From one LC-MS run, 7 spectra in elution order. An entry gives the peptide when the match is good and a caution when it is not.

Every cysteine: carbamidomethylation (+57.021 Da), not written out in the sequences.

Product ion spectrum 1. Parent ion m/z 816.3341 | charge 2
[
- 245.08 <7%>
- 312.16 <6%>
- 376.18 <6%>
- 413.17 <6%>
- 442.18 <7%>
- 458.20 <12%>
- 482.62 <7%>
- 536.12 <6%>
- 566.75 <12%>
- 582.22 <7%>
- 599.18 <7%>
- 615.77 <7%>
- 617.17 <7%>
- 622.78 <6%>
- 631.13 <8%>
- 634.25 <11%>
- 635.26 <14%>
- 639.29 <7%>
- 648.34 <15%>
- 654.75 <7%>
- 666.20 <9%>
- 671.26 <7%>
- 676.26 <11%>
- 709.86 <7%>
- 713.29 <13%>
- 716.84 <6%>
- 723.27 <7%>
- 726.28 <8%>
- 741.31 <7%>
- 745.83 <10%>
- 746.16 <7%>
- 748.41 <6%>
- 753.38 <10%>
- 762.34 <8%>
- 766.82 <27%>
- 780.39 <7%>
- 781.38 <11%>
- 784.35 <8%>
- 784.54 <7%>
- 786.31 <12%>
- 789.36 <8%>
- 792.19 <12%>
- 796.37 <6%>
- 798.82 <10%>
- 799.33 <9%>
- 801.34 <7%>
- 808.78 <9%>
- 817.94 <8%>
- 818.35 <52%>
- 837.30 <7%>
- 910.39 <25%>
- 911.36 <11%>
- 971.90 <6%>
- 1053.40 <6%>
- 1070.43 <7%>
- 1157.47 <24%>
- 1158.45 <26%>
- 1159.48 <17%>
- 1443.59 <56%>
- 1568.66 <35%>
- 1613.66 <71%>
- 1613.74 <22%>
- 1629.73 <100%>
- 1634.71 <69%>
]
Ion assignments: 648.34 -> y5, 910.39 -> y7, 1070.43 -> y8, 1157.47 -> y9, 1443.59 -> y12, 837.30 -> b8, 1053.40 -> y8-NH3, 634.25 -> y10-H2O 2+, 713.29 -> y12-H2O 2+
Candidates, best first: {"TSGTQSCDM[Oxidation]CDLLK": "90%"}
Modifications: oxidation on M9

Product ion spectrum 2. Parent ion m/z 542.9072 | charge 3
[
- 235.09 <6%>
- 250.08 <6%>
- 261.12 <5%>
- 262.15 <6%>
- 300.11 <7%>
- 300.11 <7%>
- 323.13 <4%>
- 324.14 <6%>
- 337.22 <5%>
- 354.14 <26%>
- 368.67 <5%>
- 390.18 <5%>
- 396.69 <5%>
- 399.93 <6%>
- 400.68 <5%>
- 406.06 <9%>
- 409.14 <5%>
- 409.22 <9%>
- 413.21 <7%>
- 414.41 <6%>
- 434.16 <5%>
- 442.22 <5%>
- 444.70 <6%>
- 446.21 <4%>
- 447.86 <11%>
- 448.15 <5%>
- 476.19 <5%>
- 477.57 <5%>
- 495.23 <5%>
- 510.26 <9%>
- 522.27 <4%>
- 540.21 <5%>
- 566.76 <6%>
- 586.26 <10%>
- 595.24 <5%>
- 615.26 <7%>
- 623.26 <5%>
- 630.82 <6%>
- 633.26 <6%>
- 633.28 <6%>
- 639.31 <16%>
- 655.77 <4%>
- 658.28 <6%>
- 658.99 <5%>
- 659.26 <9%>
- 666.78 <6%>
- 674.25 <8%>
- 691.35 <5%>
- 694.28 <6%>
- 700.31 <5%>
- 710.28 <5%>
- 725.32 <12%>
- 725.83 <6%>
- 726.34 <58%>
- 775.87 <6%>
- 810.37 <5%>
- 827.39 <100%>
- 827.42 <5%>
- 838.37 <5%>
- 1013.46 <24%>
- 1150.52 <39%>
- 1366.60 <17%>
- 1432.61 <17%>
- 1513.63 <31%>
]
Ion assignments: 262.15 -> y2, 409.22 -> y3, 510.26 -> y4, 639.31 -> y5, 726.34 -> y6, 827.39 -> y7, 1013.46 -> y8, 1150.52 -> y9, 633.28 -> y10 2+, 1366.60 -> y11, 1513.63 -> y12, 810.37 -> y7-NH3, 566.76 -> y9-H2O 2+, 324.14 -> int(HW), 354.14 -> int(TDH)
Candidates, best first: {"LM[Oxidation]TDHWTSETFSR": "99%"}
Modifications: oxidation on M2

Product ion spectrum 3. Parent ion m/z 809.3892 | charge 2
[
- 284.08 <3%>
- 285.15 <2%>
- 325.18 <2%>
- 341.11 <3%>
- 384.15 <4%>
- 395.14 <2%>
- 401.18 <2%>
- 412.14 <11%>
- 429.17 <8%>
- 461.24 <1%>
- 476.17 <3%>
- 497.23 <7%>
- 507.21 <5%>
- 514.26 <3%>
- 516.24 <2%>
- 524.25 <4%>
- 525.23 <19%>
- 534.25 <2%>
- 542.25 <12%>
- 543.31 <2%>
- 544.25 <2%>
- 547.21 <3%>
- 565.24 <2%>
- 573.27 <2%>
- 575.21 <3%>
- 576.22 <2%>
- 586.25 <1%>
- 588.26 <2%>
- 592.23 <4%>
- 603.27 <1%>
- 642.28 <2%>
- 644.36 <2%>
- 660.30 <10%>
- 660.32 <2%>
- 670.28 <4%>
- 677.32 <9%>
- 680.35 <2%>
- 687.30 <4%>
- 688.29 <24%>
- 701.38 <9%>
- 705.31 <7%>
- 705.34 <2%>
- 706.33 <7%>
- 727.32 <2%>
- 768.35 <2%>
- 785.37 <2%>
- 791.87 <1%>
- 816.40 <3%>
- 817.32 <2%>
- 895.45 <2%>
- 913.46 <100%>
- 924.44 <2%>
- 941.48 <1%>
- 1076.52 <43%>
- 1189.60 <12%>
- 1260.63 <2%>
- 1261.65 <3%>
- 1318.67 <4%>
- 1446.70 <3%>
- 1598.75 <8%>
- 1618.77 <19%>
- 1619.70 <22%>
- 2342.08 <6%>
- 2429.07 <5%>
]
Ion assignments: 543.31 -> y5, 644.36 -> y6, 701.38 -> y7, 816.40 -> y8, 913.46 -> y9, 1076.52 -> y10, 1189.60 -> y11, 1260.63 -> y12, 1446.70 -> y14, 429.17 -> b5, 542.25 -> b6, 705.31 -> b7, 895.45 -> y9-H2O, 284.08 -> b3-NH3, 341.11 -> b4-NH3, 412.14 -> b5-NH3, 524.25 -> b6-H2O, 525.23 -> b6-NH3, 687.30 -> b7-H2O, 688.29 -> b7-NH3, 514.26 -> a6, 677.32 -> a7, 1261.65 -> y12 isotope
Candidates, best first: {"GNEGALYPDGTGPELK": "98%"}
Modifications: none

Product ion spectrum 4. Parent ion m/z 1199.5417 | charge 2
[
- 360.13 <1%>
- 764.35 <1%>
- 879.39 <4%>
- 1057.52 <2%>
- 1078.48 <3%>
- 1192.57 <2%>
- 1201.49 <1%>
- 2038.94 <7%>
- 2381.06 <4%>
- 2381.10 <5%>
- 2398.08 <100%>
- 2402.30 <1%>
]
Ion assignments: 764.35 -> y6, 879.39 -> y7, 1078.48 -> y9, 2038.94 -> y17, 360.13 -> b3, 2398.08 -> parent
Candidates, best first: {"NNMPLSCYQVLAQDCTNELK": "60%"}

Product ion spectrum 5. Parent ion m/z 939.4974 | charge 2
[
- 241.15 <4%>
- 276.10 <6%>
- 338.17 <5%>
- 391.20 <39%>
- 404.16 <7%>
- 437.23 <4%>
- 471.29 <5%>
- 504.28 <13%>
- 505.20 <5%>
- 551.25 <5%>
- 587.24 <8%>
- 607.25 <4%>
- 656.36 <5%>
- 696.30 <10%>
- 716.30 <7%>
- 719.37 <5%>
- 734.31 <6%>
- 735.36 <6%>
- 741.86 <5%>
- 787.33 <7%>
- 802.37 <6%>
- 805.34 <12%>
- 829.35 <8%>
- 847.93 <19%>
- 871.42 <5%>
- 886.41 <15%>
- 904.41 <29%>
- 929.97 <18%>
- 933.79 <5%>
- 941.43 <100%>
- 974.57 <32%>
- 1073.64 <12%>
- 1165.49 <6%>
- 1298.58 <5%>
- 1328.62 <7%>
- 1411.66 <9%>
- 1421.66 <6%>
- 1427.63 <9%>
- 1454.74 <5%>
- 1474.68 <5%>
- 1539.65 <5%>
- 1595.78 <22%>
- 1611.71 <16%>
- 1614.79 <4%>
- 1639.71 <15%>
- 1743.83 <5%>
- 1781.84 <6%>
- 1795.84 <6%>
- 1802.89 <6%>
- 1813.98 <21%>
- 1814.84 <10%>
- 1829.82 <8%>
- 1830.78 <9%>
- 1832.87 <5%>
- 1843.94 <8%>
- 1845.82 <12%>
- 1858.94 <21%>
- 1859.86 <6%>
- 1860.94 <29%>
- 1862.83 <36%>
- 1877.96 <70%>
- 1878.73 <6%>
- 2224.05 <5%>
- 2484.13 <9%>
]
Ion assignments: 391.20 -> y3, 504.28 -> y4, 974.57 -> y8, 1073.64 -> y9, 276.10 -> b3, 404.16 -> b4, 505.20 -> b5, 734.31 -> b7, 805.34 -> b8, 904.41 -> b9, 716.30 -> b7-H2O, 787.33 -> b8-H2O, 886.41 -> b9-H2O, 471.29 -> int(PFII)
Candidates, best first: {"M[Oxidation]GAQTTQAVPFIIIPM[Oxidation]K": "99%"}
Modifications: oxidation on M1 and oxidation on M16

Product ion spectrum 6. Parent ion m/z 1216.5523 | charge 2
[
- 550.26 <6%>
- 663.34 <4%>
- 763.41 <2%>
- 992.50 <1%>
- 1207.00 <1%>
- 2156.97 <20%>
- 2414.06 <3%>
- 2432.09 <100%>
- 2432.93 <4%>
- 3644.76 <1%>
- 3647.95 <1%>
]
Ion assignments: 550.26 -> y4, 663.34 -> y5, 992.50 -> y8, 2156.97 -> y19, 2432.09 -> parent
Candidates, best first: {"FQPEGDFSGWTTSTEVLPYDR": "60%"}

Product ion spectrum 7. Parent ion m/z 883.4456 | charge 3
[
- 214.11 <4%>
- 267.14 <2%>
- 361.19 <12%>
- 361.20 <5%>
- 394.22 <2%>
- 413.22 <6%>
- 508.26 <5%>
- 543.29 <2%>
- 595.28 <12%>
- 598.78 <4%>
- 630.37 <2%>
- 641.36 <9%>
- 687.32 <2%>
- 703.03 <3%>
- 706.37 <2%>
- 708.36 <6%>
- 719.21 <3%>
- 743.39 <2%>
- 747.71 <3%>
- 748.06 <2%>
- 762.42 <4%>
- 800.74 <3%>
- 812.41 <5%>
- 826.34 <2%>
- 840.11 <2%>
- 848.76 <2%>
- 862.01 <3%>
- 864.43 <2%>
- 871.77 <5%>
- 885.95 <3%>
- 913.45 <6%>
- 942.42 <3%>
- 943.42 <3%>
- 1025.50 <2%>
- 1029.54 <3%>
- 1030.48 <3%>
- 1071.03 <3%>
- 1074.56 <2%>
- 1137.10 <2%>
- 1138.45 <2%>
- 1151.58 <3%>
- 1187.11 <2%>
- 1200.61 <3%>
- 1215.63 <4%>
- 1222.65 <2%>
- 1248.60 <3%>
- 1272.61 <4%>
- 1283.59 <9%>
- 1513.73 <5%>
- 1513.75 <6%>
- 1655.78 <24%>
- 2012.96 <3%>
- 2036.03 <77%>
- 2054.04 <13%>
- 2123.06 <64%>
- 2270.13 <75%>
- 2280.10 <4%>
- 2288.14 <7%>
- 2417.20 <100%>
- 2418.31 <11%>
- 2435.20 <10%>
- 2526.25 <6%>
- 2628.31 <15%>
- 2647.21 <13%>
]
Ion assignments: 508.26 -> y4, 708.36 -> y6, 598.78 -> b12 2+, 913.45 -> b19 2+, 1071.03 -> b22 2+, 2123.06 -> b22-H2O
Candidates, best first: {"DQGMGPGGLLNRAGSISTLDSLDFAR": "55%"}

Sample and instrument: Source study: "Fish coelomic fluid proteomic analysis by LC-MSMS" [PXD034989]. Proteolytic enzyme: trypsin. Run on timsTOF Pro.